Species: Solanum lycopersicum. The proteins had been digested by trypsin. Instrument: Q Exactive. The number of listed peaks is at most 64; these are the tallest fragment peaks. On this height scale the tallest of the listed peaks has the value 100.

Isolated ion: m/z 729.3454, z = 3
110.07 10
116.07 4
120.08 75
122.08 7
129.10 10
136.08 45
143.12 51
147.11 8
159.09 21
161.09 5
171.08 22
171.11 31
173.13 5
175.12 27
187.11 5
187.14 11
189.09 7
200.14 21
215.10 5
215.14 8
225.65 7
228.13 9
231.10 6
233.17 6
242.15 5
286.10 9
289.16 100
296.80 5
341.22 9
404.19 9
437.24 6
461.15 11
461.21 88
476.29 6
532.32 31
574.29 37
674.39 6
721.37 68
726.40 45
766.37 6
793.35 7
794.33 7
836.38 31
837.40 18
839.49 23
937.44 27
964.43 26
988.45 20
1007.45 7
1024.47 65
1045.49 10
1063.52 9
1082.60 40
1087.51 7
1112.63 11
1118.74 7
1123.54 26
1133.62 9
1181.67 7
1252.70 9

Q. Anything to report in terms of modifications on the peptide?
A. Modifications to report: none.

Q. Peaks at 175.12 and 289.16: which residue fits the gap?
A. The peaks are 114.04 apart, matching asparagine (N) with residue mass 114.04.

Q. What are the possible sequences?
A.
#1 GILGYTEDDVVSTDFLGDNR 0.99

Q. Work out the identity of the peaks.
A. 175.12 y1 | 289.16 y2 | 404.19 y3 | 461.21 y4 | 574.29 y5 | 721.37 y6 | 836.38 y7 | 937.44 y8 | 1024.47 y9 | 1123.54 y10 | 171.11 b2 | 341.22 b4 | 964.43 b9 | 1007.45 y9-NH3 | 1045.49 b10-H2O | 143.12 a2 | 161.09 int(ST-CO) | 171.08 int(ST-H2O) | 187.11 int(VS) | 189.09 int(ST) | 215.10 int(DV) | 231.10 int(TE) | 461.15 int(TEDD) | 120.08 F immonium | 136.08 Y immonium

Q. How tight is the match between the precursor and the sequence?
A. By calculation the m/z is 729.3464, which means an error of -1.4 ppm.

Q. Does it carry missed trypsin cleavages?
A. No missed sites.

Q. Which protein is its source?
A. Glyceraldehyde-3-phosphate dehydrogenase (LOC101255800, A0A3Q7HUQ3), residues 274 to 293.